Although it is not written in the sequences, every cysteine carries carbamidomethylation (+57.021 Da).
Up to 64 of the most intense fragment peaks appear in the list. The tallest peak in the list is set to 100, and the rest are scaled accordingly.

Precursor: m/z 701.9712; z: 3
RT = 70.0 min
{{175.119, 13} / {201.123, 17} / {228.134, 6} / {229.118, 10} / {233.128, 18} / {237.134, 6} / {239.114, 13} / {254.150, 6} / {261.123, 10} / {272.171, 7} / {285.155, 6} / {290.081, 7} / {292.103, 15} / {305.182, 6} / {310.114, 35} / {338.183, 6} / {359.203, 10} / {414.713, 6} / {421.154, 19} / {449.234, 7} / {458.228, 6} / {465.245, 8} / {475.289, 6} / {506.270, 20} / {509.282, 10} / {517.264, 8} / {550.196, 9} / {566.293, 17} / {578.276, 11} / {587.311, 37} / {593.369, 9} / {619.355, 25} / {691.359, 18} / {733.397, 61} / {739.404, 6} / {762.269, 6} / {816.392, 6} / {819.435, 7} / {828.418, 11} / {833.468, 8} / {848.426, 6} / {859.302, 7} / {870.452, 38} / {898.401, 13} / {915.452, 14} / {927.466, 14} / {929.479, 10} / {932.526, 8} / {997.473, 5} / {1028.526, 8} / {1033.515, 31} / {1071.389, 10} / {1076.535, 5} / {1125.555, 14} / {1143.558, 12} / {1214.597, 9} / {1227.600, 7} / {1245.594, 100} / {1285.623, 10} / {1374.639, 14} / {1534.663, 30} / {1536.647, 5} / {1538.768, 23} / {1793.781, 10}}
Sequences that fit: {"DGHPYCEPDYHNLFSPR": "99%"}
Calculated monoisotopic mass: 2102.8905 Da; Precursor mass error: +0.6 ppm; Bonds covered: 12 of 16; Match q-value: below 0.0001; Order taken from the database: D1-H3, P4-Y5, P8-D9
Assigned peaks: y(10) at 1245.594, y(6) at 733.397, y(7) at 870.452, b(3) at 310.114, y(8) at 1033.515, y(12) at 1534.663, y(5) at 619.355, y(4) at 506.270, b(7)-H2O 2+ at 421.154, int(PY-CO) at 233.128, b(3)-H2O at 292.103, y(11) at 1374.639, y(1) at 175.119, b(9) at 1071.389, int(PY) at 261.123, y(3) at 359.203, int(PYCE) at 550.196, y(8) 2+ at 517.264, y(2) at 272.171, int(CE) at 290.081, y(10)-H2O at 1227.600, b(7) at 859.302, int(NL) at 228.134, int(PYCEPD) at 762.269

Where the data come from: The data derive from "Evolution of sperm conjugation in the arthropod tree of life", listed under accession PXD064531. Sample conditions: organism: Cuerna striata; material: spermatostyles (pooled from several males); extract: SDS-PAGE gel slice, in-gel tryptic digest; fraction: gel slice 4. Enzymatic digestion was performed using trypsin. Data were collected on Orbitrap Fusion Lumos.